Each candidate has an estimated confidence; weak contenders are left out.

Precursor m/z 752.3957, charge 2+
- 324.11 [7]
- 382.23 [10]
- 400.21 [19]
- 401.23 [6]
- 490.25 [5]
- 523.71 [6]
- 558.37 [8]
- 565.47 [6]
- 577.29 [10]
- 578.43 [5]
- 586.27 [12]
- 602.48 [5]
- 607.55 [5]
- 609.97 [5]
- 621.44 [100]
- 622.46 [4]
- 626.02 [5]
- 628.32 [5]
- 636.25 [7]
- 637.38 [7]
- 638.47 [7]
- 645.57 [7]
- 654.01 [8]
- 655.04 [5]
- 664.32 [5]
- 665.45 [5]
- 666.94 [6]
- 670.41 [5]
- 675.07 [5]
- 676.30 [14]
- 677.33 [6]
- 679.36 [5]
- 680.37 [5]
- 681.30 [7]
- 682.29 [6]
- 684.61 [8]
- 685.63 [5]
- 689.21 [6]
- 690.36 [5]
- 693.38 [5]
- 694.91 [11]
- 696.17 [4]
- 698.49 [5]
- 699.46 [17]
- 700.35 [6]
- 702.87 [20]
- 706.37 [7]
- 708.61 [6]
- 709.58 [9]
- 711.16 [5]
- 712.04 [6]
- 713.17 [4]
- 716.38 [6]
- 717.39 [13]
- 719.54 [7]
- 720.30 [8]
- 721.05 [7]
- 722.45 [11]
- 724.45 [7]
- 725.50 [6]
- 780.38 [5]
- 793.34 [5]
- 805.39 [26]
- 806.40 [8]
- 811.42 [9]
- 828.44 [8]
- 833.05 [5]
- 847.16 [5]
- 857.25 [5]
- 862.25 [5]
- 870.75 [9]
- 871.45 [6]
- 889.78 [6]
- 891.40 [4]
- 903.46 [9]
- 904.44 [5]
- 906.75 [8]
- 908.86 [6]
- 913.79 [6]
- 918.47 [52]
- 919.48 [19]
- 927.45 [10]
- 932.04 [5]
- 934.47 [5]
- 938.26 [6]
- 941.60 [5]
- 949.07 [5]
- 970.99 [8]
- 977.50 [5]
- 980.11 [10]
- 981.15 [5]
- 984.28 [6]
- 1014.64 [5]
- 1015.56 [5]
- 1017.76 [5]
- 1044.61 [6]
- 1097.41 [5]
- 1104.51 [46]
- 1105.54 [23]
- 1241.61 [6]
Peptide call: YVHWLEVSTIEK (prob. 99%)
Modifications: none
Calculated mass: 1502.7769 Da
Error: -0.1 ppm
Intensity explained: 47%
Backbone bonds with an ion: 7 of 11
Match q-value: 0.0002
Protein match: p27 protein (TCDM_11018, V5AL49)
Organism: Trypanosoma cruzi
Stretches of unproven order: Y1-V2, T9-K12
Annotated peaks: b3-H2O 382.23, b3 400.21, b3 M+1 401.23, y4 490.25, b9²⁺ or a4 558.37, y5 577.29, y5 M+1 578.43, b4 586.27, y10²⁺ 621.44, y6 676.30, y6 M+1 677.33, b5-H2O 681.30, b5 699.46, b5 M+1 700.35, y7 805.39, y7 M+1 806.40, b6 828.44, y8 918.47, y8 M+1 919.48, b7 927.45, y9 1104.51, y9 M+1 1105.54, y10 1241.61

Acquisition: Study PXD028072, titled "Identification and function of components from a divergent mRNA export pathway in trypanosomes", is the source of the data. The sample was sourced from Trypanosoma cruzi Dm28c. Sample details: strain: Dm28c; genotype: wild type. The digesting enzyme was trypsin. Recorded on LTQ Orbitrap XL ETD. Fragment m/z values are accurate only to about 0.5.